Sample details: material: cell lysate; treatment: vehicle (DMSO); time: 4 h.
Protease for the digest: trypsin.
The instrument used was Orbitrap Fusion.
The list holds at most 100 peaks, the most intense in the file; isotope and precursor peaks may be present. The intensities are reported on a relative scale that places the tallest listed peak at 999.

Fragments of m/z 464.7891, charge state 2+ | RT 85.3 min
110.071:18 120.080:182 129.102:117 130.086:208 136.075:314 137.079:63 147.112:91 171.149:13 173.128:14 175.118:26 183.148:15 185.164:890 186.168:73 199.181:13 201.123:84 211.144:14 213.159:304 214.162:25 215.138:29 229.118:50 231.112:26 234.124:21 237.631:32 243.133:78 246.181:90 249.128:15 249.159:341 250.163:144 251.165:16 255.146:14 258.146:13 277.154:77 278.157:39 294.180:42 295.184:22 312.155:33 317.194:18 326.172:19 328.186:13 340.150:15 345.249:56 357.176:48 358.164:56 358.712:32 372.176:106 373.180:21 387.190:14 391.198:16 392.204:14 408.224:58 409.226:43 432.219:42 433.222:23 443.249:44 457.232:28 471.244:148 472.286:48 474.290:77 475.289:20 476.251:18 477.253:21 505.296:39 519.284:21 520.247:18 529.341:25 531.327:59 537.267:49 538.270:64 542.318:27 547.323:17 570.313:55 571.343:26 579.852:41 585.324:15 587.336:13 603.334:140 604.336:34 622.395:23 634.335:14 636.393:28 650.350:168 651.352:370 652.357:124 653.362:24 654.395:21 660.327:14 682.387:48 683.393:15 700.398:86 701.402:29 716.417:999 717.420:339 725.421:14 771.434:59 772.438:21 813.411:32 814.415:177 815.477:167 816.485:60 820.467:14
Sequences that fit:
  LVLEEVVK (confident)
Mods: none; Elemental formula: C43H77N9O13; Mass error: -0.5 ppm; Share of listed intensity explained: 51%; Bonds covered: 6 of 7; Order not shown by the fragments: L1-V2
Marked peaks:
147.112  y1+ +K
246.181  y2+ +V
345.249  y3+ +V
474.290  y4+ +E
603.334  y5+ +E
716.417  y6+ +L
358.712  y6++
213.159  b2+ +LV
129.102  y1-H2O+
130.086  y1-NH3+
585.324  y5-H2O+
185.164  a2+
201.123  EV-CO internal
215.138  LE-CO internal
229.118  EV internal
243.133  LE internal
328.186  EVV internal
372.176  LEE internal
457.232  EEVV internal
471.244  VLEE internal
186.168  a2+ iso1
214.162  b2+ iso1
373.180  LEE internal iso1
475.289  y4+ iso1
604.336  y5+ iso1
717.420  y6+ iso1